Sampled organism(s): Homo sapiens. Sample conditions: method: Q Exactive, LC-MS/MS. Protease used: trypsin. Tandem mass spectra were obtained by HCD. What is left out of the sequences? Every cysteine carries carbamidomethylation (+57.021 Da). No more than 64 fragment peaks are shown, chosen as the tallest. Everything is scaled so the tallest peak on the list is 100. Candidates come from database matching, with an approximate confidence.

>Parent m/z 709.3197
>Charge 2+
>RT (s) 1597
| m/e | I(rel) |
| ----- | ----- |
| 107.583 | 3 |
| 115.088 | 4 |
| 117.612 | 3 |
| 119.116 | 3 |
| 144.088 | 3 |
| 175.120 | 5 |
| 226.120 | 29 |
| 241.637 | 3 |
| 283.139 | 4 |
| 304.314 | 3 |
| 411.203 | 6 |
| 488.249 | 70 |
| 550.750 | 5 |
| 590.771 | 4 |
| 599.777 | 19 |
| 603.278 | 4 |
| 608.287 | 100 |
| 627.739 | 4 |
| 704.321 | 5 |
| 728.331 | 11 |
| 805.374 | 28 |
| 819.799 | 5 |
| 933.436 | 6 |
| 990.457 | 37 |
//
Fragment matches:
  175.120 y1 +R
  488.249 y4 +PSE
  603.278 y5 +D
  704.321 y6 +T
  805.374 y7 +T
  933.436 y8 +Q
  990.457 y9 +G
  608.287 y11++ +PQ
  550.750 y10-H2O++
  599.777 y11-NH3++
  226.120 internal-PQ
  283.139 internal-PQG
  411.203 internal-PQGQ
Possible peptides: {"DSPQGQTTDPSER": 0.99}
Modified residues: none | Chemical formula: C55H88N18O26 | Calculated mass: 1416.6117 Da | Precursor mass error: +9.3 ppm | Intensity explained: 87% | Backbone bonds with an ion: 8 of 12 | Protein match: Paired amphipathic helix protein Sin3b (SIN3B, O75182) | Taxon: Homo sapiens | Precursor neutral mass: 1416.625 Da | Residues the ladder does not order: D1-S2, P3-Q4, P10-E12